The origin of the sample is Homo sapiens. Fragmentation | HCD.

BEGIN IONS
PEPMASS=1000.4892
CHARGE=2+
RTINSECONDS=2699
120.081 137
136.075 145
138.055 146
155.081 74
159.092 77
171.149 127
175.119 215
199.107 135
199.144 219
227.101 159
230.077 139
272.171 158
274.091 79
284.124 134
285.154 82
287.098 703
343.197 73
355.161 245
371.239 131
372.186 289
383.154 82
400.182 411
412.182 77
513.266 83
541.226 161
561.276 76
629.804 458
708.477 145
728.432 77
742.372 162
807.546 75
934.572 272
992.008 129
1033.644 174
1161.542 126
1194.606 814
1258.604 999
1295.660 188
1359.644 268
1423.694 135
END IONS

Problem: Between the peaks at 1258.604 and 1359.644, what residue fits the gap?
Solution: Delta = 101.040; match: threonine (T) (residue mass 101.048).

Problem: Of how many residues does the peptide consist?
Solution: 17 residues in total.

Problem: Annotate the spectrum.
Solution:
  175.119 y1 +R
  561.276 y4 +AWE
  1161.542 y9
  1258.604 y10 +P
  629.804 y10^2
  1359.644 y11 +T
  230.077 b2 +DN
  287.098 b3 +G
  400.182 b4 +L
  513.266 b5 +L
  742.372 b7 +QT
  1194.606 y10-CH4SO
  383.154 b4-NH3
  372.186 a4
  199.107 TP internal
  285.154 NGL internal
  343.197 LQT internal
  159.092 imm W

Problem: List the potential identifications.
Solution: DNGLLQTPPM[Oxidation]GWLAWER
Match probability: 99%
Alternative assignments: -

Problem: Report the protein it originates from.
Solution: Alpha-N-acetylgalactosaminidase (NAGA, P17050), residues 19 to 35.

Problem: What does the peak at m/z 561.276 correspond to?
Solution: m/z: 561.276 | Ion: y4 | Description: the last 4 residues (AWER), charge 1+

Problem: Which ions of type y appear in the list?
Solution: y1, y4, y9, y10 and y11.

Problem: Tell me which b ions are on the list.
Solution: b2, b3, b4, b5 and b7.